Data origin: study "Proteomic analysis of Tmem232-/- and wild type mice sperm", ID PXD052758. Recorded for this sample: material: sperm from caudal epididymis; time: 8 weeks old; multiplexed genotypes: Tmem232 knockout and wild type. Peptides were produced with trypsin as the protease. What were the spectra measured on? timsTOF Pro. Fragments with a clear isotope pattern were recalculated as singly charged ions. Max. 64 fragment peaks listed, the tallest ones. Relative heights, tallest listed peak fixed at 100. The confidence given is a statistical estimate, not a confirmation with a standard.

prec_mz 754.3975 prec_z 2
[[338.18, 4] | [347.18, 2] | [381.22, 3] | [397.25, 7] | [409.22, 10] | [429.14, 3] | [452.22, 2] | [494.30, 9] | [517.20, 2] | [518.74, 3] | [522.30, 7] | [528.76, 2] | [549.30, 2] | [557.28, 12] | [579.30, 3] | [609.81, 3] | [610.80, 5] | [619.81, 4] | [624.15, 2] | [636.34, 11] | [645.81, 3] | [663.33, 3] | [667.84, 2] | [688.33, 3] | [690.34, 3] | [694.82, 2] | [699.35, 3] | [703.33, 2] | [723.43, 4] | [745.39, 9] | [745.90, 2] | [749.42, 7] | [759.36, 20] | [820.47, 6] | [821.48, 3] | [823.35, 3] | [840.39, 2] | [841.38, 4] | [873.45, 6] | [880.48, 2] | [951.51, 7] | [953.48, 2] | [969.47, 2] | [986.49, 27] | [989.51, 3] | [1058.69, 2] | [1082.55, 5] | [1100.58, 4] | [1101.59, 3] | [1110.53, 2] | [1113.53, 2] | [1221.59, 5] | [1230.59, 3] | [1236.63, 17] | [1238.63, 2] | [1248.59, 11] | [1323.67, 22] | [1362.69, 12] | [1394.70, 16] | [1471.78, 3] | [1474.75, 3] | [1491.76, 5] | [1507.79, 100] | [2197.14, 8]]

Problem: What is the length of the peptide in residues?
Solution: 13 residues long.

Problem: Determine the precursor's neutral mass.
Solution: The calculation (m/z − 1.00728) × 2 returns 1506.780 Da.

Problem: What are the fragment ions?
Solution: 397.25 y3 +HLK, 557.28 y4 +C[Carbamidomethyl], 688.33 y5 +M, 759.36 y6 +A, 986.49 y8 +NL, 1236.63 y10 +HL, 1323.67 y11 +S, 1394.70 y12 +A, 409.22 b4, 522.30 b5 +L, 636.34 b6 +N, 749.42 b7 +L, 820.47 b8 +A, 951.51 b9 +M, 1248.59 b11 +C[Carbamidomethyl]H, 969.47 y8-NH3, 1082.55 y9-NH3, 1230.59 b11-H2O, 381.22 a4, 745.39 precursor-H2O^2, 1507.79 precursor, 338.18 internal SHL, 429.14 internal MC[Carbamidomethyl]H, 452.22 internal SHLN

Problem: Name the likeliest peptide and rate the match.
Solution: LASHLNLAMC[Carbamidomethyl]HLK
How sure: 99%
Also possible: n/a

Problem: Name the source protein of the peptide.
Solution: Peptidyl-prolyl cis-trans isomerase FKBP4 (Fkbp4, P30416), residues 319 to 331.